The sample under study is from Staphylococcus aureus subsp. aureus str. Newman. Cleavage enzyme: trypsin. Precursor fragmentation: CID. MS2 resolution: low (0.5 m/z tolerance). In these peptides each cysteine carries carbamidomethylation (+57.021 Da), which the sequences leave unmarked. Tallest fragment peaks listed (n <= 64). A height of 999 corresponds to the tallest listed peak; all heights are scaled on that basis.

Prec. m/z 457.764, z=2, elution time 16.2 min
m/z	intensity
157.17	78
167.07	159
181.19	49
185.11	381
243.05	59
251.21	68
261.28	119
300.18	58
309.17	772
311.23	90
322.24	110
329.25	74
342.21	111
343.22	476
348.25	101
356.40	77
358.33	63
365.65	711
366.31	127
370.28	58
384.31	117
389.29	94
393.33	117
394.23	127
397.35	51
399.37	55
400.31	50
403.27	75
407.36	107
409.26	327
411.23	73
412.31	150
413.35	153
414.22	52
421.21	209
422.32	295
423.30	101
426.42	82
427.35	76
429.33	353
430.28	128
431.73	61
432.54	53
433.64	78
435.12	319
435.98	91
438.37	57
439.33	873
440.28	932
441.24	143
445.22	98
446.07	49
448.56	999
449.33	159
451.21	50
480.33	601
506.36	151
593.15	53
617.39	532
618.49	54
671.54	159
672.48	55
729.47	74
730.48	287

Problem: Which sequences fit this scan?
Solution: ALLHASHR(+10.01) - 99%

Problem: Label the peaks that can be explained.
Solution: precursor-H2O++ = 448.56; y(5)++ = 309.17; y(6)++ or b(7)++ = 365.65; y(4) = 480.33; y(5) = 617.39; y(1) or b(2) = 185.11; y(3) = 409.26; y(7)++ = 422.32; y(6) or b(7) = 730.48; b(2)-H2O or y(1)-H2O = 167.07; b(5) = 506.36; y(2) = 322.24; a(4) = 407.36; a(2) = 157.17; y(5) M+1 = 618.49

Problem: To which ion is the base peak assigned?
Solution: The m/z 448.56 peak is precursor-H2O++, meaning the whole peptide after loss of water.